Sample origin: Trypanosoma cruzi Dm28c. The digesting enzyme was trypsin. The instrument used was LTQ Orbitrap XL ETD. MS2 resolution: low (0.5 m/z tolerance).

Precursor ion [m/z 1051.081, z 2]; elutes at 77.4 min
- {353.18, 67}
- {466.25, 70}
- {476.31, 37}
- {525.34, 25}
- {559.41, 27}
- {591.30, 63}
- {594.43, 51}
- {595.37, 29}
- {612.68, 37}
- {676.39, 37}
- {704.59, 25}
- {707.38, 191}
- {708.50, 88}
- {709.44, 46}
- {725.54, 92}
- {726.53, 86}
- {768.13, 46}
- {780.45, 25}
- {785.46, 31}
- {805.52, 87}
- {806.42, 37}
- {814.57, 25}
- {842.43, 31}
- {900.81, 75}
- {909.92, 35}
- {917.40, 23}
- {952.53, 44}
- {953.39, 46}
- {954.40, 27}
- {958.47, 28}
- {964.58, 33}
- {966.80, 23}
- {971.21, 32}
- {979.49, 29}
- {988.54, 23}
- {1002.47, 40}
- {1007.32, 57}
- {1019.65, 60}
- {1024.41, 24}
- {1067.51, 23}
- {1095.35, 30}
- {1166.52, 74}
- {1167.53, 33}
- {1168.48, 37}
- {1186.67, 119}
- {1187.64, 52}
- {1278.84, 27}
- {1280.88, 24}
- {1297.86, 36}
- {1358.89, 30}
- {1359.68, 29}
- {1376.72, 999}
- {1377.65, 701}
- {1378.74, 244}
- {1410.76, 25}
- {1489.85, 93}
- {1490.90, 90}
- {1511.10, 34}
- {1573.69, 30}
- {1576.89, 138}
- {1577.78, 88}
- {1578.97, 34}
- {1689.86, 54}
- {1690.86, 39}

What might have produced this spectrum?
AVLQLSLPLDVFTIDGGGGTK
P(correct): 99%

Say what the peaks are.
476.31: y6
525.34: b5
591.30: y7
594.43: b6-18
707.38: b7-18
725.54: b7
805.52: b8-17 or y9
952.53: y10
1166.52: y12
1167.53: y12 M+1
1278.84: b12-18
1376.72: y14
1377.65: y14 M+1
1489.85: y15
1490.90: y15 M+1
1576.89: y16
1577.78: y16 M+1
1689.86: y17
1690.86: y17 M+1

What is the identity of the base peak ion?
You are looking at y14 at m/z 1376.72, which corresponds to the last 14 residues (PLDVFTIDGGGGTK), charge 1+.

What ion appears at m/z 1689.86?
The ion y17 accounts for m/z 1689.86: the last 17 residues (LSLPLDVFTIDGGGGTK), charge 1+.

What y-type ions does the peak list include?
y6, y7, y10, y12, y14, y15, y16 and y17.

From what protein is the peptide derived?
PhoD-like phosphatase metallophosphatase domain-containing protein (TCDM_02418, V5B6M4), residues 454 to 474.